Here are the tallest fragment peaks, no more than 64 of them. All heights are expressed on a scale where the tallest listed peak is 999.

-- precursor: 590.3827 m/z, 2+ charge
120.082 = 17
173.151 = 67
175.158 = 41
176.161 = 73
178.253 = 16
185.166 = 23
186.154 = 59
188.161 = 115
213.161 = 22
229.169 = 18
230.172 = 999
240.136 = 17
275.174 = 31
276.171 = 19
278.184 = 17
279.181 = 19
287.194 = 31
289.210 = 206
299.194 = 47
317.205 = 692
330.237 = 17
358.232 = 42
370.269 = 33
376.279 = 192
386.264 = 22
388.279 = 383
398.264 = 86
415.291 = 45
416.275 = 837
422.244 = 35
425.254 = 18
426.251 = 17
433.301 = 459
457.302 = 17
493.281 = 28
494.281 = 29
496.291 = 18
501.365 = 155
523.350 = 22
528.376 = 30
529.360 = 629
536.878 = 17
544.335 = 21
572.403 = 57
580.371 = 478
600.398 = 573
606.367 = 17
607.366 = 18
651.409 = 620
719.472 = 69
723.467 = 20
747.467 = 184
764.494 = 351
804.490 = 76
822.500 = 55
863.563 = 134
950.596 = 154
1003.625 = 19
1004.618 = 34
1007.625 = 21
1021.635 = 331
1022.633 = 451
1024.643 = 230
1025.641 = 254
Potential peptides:
1) (+229.16)-SVIAFGK(+229.16) (high, 99%)
Modified residues: a TMT 6/10/11-plex tag on the N-terminus and a TMT 6/10/11-plex tag on K7
Precursor mass error: +6.7 ppm
Bond coverage: 6 of 6
Precursor neutral mass: 1178.751 Da
Fragment ions: y1+ at 376.28, y2+ at 433.30, y3+ at 580.37, y4+ at 651.41, y5+ at 764.49, y6+ at 863.56, b1+ at 317.21, b2+ at 416.28, b3+ at 529.36, b4+ at 600.40, b5+ at 747.47, b6+ at 804.49, y2-H2O+ at 415.29, b2-H2O+ at 398.26, a1+ at 289.21, a2+ at 388.28, a3+ at 501.37, a4+ at 572.40, a5+ at 719.47, internal-VI-CO at 185.17, internal-VI at 213.16, Imm-F at 120.08, intact tag at 230.17

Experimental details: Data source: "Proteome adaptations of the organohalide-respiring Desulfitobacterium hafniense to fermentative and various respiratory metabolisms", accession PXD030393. Sample origin: Desulfitobacterium hafniense DCB-2. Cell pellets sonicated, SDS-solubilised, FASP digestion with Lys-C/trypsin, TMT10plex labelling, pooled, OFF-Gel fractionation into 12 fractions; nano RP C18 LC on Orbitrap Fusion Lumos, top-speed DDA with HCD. Experimental condition: strain: DCB-2; material: cells; extract: OFF-Gel peptide fraction; fraction: 12. Digestion protease: trypsin. Acquisition details: instrument Orbitrap Fusion Lumos, fragmentation HCD.